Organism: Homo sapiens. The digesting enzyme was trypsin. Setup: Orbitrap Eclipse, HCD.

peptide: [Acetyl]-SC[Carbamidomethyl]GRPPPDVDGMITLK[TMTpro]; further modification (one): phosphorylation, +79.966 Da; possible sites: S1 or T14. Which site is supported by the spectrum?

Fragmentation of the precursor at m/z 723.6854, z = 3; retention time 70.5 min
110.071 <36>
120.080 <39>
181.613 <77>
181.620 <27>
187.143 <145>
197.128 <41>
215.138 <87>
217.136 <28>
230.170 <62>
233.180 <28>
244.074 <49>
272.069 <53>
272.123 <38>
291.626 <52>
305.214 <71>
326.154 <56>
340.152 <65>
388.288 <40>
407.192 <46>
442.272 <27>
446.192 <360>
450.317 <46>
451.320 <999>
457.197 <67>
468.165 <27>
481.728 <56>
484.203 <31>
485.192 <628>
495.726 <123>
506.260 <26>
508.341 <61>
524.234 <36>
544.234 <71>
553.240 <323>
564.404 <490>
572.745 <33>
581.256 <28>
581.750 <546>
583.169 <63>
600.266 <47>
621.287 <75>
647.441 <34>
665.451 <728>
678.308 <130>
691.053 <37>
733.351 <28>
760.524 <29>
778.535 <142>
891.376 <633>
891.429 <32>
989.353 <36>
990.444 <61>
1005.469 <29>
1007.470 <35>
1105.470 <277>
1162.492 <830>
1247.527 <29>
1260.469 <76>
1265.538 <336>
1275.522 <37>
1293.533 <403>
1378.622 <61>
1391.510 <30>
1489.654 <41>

The modification is on S1: [Acetyl]-S[Phospho]C[Carbamidomethyl]GRPPPDVDGMITLK[TMTpro]. With the modification on S1 there is a fit to y3 at 665.451, y4 at 778.535 and b11 at 1260.469; with it on T14 there is not.

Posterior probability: 99%
Peak identities: IT-CO internal = 187.143 | IT-H2O internal = 197.128 | IT internal = 215.138 | b2-H3PO4 = 272.069 | VDG internal = 272.123 | b5-H3PO4²⁺ = 291.626 | tag ion = 305.214 | b6-H3PO4²⁺ = 340.152 | PPPD internal = 407.192 | b8-H3PO4²⁺ = 446.192 | y1 = 451.320 | PDVDG internal = 484.203 | b4-H3PO4 = 485.192 | b9-H3PO4²⁺ = 495.726 | PPPDV internal = 506.260 | PPDVD internal = 524.234 | b10-H3PO4²⁺ = 553.240 | y2 = 564.404 | PPDVDG internal = 581.256 | b11-H3PO4²⁺ = 581.750 | b4 = 583.169 | PPPDVD internal = 621.287 | y3-H2O = 647.441 | y3 = 665.451 | y4-H2O = 760.524 | y4 = 778.535 | b8-H3PO4 = 891.376 | b8 = 989.353 | b9-H3PO4 = 990.444 | b10-H3PO4 = 1105.470 | b11-H3PO4 = 1162.492 | b11 = 1260.469 | b12-H3PO4 = 1293.533 | b12 = 1391.510